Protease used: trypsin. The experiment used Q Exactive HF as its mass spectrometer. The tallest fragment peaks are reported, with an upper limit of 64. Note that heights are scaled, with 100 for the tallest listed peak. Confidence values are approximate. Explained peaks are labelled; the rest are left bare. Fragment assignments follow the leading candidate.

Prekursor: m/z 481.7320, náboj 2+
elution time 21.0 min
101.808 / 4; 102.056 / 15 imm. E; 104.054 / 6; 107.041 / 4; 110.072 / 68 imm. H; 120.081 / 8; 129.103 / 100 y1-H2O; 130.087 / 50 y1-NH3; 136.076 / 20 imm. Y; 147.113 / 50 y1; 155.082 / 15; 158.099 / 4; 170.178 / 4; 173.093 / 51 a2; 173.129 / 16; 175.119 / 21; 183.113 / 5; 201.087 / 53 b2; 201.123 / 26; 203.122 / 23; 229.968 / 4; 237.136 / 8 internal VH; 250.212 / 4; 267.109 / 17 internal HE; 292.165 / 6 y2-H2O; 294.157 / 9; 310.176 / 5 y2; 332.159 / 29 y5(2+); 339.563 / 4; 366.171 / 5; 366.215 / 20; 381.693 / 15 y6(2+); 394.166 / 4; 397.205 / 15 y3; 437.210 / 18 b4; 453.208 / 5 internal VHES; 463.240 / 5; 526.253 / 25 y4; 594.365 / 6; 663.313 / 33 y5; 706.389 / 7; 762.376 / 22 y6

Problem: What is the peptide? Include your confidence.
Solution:
1) AEVHESYK 99%